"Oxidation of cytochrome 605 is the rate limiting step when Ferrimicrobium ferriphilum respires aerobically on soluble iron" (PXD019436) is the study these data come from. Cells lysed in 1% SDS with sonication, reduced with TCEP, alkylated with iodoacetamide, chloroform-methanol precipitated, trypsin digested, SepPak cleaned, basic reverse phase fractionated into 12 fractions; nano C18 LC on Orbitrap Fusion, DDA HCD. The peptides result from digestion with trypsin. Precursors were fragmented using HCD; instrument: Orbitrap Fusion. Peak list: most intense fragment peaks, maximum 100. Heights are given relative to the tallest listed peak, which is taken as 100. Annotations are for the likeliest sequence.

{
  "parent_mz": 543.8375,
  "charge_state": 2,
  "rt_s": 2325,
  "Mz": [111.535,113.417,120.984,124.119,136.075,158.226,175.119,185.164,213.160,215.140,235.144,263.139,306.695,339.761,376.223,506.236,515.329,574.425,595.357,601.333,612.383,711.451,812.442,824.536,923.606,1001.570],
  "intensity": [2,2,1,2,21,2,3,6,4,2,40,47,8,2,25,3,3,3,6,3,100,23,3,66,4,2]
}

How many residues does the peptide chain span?
Number of residues: 9.

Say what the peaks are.
y1 +R (175.119) | y4 +LVQ (515.329) | y5 +P (612.383) | y5^2+ (306.695) | y6 +V (711.451) | y7 +L (824.536) | y8 +V (923.606) | b2 +YV (263.139) | b3 +L (376.223) | y5-NH3 (595.357) | a2 (235.144) | int(VL-CO) (185.164) | int(VL) (213.160) | Y immonium (136.075)

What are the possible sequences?
YVLVPLVQR - secure, 99%

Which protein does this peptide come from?
PDZ domain (Also known as DHR or GLGF) (FEAC_18940, A0A0D8FT06), residues 316 to 324.

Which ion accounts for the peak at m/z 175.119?
At m/z 175.119 the ion is y1, which denotes the last residue (R), charge 1+.